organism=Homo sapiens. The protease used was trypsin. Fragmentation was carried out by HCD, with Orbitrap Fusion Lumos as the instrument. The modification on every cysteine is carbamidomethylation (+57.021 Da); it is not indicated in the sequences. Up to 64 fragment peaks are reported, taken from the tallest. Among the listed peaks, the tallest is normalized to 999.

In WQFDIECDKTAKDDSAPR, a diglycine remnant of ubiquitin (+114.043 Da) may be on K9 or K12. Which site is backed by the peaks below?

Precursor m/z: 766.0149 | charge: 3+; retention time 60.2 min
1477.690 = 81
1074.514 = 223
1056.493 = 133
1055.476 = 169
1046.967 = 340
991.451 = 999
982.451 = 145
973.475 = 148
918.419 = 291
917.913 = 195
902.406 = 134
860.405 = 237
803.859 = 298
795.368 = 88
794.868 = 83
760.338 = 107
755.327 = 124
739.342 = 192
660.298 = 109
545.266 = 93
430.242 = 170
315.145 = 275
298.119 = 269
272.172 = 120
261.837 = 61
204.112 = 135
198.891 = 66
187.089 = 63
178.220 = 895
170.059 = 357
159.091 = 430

Evidence: y8 at 973.475 and y9 at 1074.514. Fits K12. Does not fit K9. The location is K12: WQFDIECDKTAK(+114.04)DDSAPR.

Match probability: 0.98
Annotation: 159.091 (imm W) | 272.172 (y2) | 298.119 (b2-NH3) | 315.145 (b2) | 430.242 (y4) | 545.266 (y5) | 660.298 (y6) | 739.342 (y12++) | 760.338 (precursor-NH3+++) | 794.868 (y13-H2O++) | 795.368 (y13-H2O++ M+1) | 803.859 (y13++) | 860.405 (y14++) | 917.913 (y15++) | 918.419 (y15++ M+1) | 973.475 (y8) | 982.451 (y16-H2O++) | 991.451 (y16++) | 1046.967 (y17-NH3++) | 1055.476 (y17++) | 1056.493 (y9-H2O) | 1074.514 (y9) | 1477.690 (y12)